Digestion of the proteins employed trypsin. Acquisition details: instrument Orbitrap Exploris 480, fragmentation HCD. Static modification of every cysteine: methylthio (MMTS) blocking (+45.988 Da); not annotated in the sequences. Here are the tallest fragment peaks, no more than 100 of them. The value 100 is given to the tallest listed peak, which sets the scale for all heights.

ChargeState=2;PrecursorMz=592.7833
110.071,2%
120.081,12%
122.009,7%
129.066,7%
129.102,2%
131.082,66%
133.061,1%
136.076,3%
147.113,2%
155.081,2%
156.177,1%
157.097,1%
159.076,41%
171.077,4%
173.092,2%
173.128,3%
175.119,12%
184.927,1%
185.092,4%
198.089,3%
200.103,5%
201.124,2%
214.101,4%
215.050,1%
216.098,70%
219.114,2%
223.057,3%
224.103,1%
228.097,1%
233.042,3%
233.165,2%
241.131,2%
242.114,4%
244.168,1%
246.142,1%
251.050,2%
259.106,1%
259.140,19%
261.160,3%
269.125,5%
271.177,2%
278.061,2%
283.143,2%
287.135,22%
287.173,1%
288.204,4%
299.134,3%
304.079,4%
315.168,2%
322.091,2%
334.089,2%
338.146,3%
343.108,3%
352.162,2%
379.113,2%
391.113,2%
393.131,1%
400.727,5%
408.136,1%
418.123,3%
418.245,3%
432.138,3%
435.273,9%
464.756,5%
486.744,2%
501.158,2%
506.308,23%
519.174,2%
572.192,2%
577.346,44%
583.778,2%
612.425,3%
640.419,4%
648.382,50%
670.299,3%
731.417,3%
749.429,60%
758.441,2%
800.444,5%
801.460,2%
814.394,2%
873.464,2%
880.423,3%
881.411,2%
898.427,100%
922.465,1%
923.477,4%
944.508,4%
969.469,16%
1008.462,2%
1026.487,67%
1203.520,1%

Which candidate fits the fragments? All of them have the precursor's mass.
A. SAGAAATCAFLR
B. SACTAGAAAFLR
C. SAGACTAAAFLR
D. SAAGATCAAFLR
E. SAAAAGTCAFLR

Option C. b and y ions that find a matching peak: 10 for A, 8 for B, 13 for C, 9 for D and 6 for E.

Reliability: 99%
Labelled peaks:
* 120.08 = imm. F
* 129.07 = AG internal
* 131.08 = a2
* 155.08 = TA-H2O internal
* 159.08 = b2
* 173.09 = TA internal
* 175.12 = y1
* 198.09 = b3-H2O
* 200.10 = AGA internal
* 216.10 = b3
* 219.11 = AF internal
* 223.06 = CT-CO internal
* 233.04 = CT-H2O internal
* 233.17 = FL-CO internal
* 251.05 = CT internal
* 259.14 = a4
* 261.16 = FL internal
* 269.13 = b4-H2O
* 271.18 = y2-NH3
* 278.06 = GAC internal
* 287.14 = b4
* 288.20 = y2
* 304.08 = ACT-H2O internal
* 315.17 = TAAA internal
* 322.09 = ACT internal
* 379.11 = GACT internal
* 418.12 = b5-H2O
* 418.25 = y3-NH3
* 435.27 = y3
* 506.31 = y4
* 519.17 = b6-H2O
* 577.35 = y5
* 583.78 = p-H2O++
* 648.38 = y6
* 731.42 = y7-H2O
* 749.43 = y7
* 880.42 = y8-H2O
* 898.43 = y8
* 969.47 = y9
* 1026.49 = y10